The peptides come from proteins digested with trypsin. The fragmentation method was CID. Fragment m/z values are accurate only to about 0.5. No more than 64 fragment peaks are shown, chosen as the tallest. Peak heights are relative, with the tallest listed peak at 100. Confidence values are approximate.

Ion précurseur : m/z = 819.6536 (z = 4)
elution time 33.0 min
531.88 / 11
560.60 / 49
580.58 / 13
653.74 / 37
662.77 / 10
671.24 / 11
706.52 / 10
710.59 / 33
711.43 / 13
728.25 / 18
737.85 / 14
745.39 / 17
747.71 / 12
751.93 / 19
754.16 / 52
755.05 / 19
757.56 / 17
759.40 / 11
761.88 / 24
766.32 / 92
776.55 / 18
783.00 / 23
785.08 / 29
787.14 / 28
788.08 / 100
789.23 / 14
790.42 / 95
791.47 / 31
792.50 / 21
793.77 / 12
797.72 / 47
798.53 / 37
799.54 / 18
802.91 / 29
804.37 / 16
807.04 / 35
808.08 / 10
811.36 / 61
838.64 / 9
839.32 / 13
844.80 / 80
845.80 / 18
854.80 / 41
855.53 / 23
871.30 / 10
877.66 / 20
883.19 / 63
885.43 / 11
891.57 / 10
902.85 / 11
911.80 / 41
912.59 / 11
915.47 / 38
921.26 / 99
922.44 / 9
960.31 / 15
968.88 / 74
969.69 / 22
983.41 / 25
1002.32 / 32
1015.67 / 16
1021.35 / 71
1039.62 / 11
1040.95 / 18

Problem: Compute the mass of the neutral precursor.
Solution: Using (m/z − 1.00728) × 4, the mass is 3274.585 Da.

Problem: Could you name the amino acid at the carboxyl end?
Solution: Lysine [K].

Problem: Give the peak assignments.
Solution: 728.25 (b7-17 or b10(2+)), 745.39 (b7), 785.08 (b11(2+)), 790.42 (y16(3+)), 797.72 (y12(2+)), 854.80 (y13(2+)), 885.43 (b13(2+)), 911.80 (y14(2+)), 968.88 (y15(2+))

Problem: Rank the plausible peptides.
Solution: NTGGWNDYK(+304.21)NNNSSNWGGGRPDEK(+304.21)
Probability correct: 0.99